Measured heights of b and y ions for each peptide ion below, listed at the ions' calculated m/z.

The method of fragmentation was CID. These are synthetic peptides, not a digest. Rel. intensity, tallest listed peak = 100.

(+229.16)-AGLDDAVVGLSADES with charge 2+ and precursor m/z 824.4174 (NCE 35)
301.207, 2.0 b1+
350.119, 3.0 y3+
421.157, 3.0 y4+
471.313, 2.0 b3+
508.189, 36.0 y5+
586.340, 4.0 b4+
621.273, 6.0 y6+
678.294, 52.0 y7+
701.367, 7.0 b5+
772.404, 46.0 b6+
777.362, 53.0 y8+
871.472, 69.0 b7+
876.431, 8.0 y9+
947.468, 2.0 y10+
970.541, 89.0 b8+
1027.562, 12.0 b9+
1062.495, 1.0 y11+
1140.646, 100.0 b10+
1177.522, 1.0 y12+
1227.678, 13.0 b11+
1290.606, 1.0 y13+
1298.715, 8.0 b12+
1347.627, 2.0 y14+
1413.742, 5.0 b13+

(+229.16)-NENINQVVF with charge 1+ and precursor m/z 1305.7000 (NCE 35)
473.256, 5.0 b2+
587.299, 10.0 b3+
700.383, 15.0 b4+
814.426, 15.0 b5+
942.484, 54.0 b6+
1041.553, 91.0 b7+
1140.621, 100.0 b8+

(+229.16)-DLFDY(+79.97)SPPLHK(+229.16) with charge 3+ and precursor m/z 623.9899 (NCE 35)
257.171, 16.0 y2++
313.713, 4.0 y3++
345.197, 7.0 b1+
362.239, 15.0 y4++
376.276, 36.0 y1+
410.766, 100.0 y5++
454.282, 6.0 y6++
458.281, 5.0 b2+
513.335, 31.0 y2+
575.797, 43.0 y7++
605.350, 16.0 b3+
626.419, 1.0 y3+
633.310, 2.0 y8++
706.844, 7.0 y9++
720.377, 37.0 b4+
723.471, 31.0 y4+
747.847, 13.0 b10++
763.386, 9.0 y10++
820.524, 7.0 y5+
963.406, 7.0 b5+
1050.438, 32.0 b6+
1147.491, 1.0 b7+
1357.628, 4.0 b9+

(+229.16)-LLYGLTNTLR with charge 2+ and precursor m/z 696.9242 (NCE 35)
288.203, 4.0 y2+
343.254, 70.0 b1+
389.251, 4.0 y3+
456.338, 63.0 b2+
469.259, 2.0 y8++
503.294, 8.0 y4+
604.341, 16.0 y5+
619.402, 41.0 b3+
676.423, 65.0 b4+
717.425, 9.0 y6+
774.447, 67.0 y7+
789.507, 43.0 b5+
890.555, 29.0 b6+
937.510, 97.0 y8+
1004.598, 16.0 b7+
1050.594, 100.0 y9+
1105.646, 19.0 b8+
1218.729, 14.0 b9+

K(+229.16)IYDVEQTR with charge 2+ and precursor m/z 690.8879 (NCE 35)
276.167, 1.0 y2+
404.225, 14.0 y3+
471.349, 10.0 b2+
489.279, 1.0 b6++
533.268, 3.0 y4+
632.336, 100.0 y5+
634.413, 9.0 b3+
747.363, 4.0 y6+
749.440, 98.0 b4+
848.508, 12.0 b5+
910.427, 8.0 y7+
977.551, 22.0 b6+
1023.511, 1.0 y8+
1105.609, 6.0 b7+
1206.657, 5.0 b8+

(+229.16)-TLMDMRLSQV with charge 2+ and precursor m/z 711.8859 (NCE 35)
331.218, 3.0 b1+
444.302, 4.0 b2+
489.259, 5.0 b6++
545.801, 1.0 b7++
546.781, 1.0 y9++
575.342, 5.0 b3+
589.317, 3.0 b8++
602.362, 1.0 y5+
653.346, 17.0 b9++
690.369, 100.0 b4+
733.403, 88.0 y6+
821.410, 1.0 b5+
848.429, 3.0 y7+
979.470, 4.0 y8+
1092.554, 4.0 y9+

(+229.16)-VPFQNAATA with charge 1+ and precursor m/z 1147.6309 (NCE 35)
329.239, 8.0 b1+
426.291, 2.0 b2+
573.360, 11.0 b3+
575.278, 3.0 y6+
701.418, 25.0 b4+
815.461, 43.0 b5+
819.400, 100.0 y8+
886.498, 71.0 b6+
957.536, 97.0 b7+
1058.583, 87.0 b8+

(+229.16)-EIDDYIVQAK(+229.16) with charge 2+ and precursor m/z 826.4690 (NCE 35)
359.213, 21.0 b1+
376.276, 28.0 y1+
447.313, 29.0 y2+
472.297, 16.0 b2+
575.371, 35.0 y3+
587.324, 80.0 b3+
674.440, 44.0 y4+
702.351, 100.0 b4+
787.524, 19.0 y5+
865.414, 24.0 b5+
950.587, 84.0 y6+
978.498, 36.0 b6+
1065.614, 58.0 y7+
1077.567, 28.0 b7+
1180.641, 18.0 y8+
1205.625, 18.0 b8+
1276.662, 14.0 b9+
1293.725, 16.0 y9+

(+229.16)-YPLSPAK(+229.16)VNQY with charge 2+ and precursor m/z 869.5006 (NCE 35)
393.234, 48.0 b1+
490.286, 3.0 b2+
524.803, 4.0 y7++
568.319, 3.0 y8++
603.370, 12.0 b3+
608.379, 20.0 b7++
624.861, 1.0 y9++
657.913, 14.0 b8++
673.388, 13.0 y10++
690.402, 21.0 b4+
714.934, 18.0 b9++
778.964, 53.0 b10++
787.455, 11.0 b5+
858.492, 1.0 b6+
880.509, 5.0 y5+
951.546, 2.0 y6+
1048.599, 45.0 y7+
1135.631, 21.0 y8+
1215.750, 2.0 b7+
1248.715, 4.0 y9+
1314.819, 3.0 b8+
1345.768, 100.0 y10+

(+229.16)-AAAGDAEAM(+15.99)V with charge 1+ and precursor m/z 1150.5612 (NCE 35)
372.244, 9.0 b2+
443.282, 13.0 b3+
500.303, 6.0 b4+
615.330, 100.0 b5+
686.367, 44.0 b6+
708.287, 1.0 y7+
779.324, 3.0 y8+
815.410, 92.0 b7+
850.361, 7.0 y9+
886.447, 95.0 b8+
1033.482, 40.0 b9+

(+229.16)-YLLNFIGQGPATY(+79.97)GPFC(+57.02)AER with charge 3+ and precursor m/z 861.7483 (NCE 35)
304.162, 2.0 y2+
341.652, 1.0 y5++
375.199, 12.0 y3+
390.179, 6.0 y6++
393.234, 3.0 b1+
418.690, 2.0 y7++
506.318, 7.0 b2+
535.229, 13.0 y4+
540.204, 2.0 y8++
590.728, 10.0 y9++
619.402, 20.0 b3+
626.247, 12.0 y10++
674.773, 60.0 y11++
682.298, 13.0 y5+
703.284, 100.0 y12++
733.445, 33.0 b4+
767.313, 26.0 y13++
779.350, 28.0 y6+
795.824, 62.0 y14++
836.372, 98.0 y7+
852.366, 58.0 y15++
880.513, 19.0 b5+
982.922, 10.0 y17++
993.597, 51.0 b6+
1039.464, 2.0 y18++
1050.619, 20.0 b7+
1079.402, 19.0 y8+
1096.006, 14.0 y19++
1178.677, 42.0 b8+
1180.449, 23.0 y9+
1235.699, 32.0 b9+
1251.486, 4.0 y10+
1332.751, 4.0 b10+
1348.539, 15.0 y11+
1403.788, 9.0 b11+
1405.561, 7.0 y12+

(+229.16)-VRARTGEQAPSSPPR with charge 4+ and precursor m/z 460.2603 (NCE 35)
175.119, 4.6 y1+
185.116, 4.6 y3++
228.632, 1.1 y4++
272.172, 6.9 y2+
320.674, 37.9 y6++
333.868, 11.5 b7+++
369.224, 20.7 y3+
400.233, 100.0 b9+++
420.222, 2.3 y8++
428.221, 8.0 y12+++
432.584, 35.6 b10+++
435.777, 11.5 b6++
451.901, 18.4 y13+++
484.743, 23.0 y9++
490.606, 25.3 b12+++
500.298, 6.9 b7++
503.934, 4.6 y14+++
513.254, 1.1 y10++
522.956, 3.4 b13+++
543.289, 33.3 y5+
555.307, 17.2 b14+++
556.377, 13.8 b3+
563.778, 4.6 y11++
564.328, 33.3 b8++
599.846, 82.8 b9++
640.341, 43.7 y6+
641.829, 18.4 y12++
677.347, 2.3 y13++
691.889, 5.7 b11++
711.378, 2.3 y7+
735.405, 4.6 b12++

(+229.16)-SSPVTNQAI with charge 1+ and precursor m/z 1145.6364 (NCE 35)
404.234, 13.0 b2+
501.287, 1.0 b3+
546.288, 2.0 y5+
600.355, 34.0 b4+
701.403, 22.0 b5+
742.409, 17.0 y7+
815.446, 38.0 b6+
829.441, 8.0 y8+
943.505, 92.0 b7+
1014.542, 100.0 b8+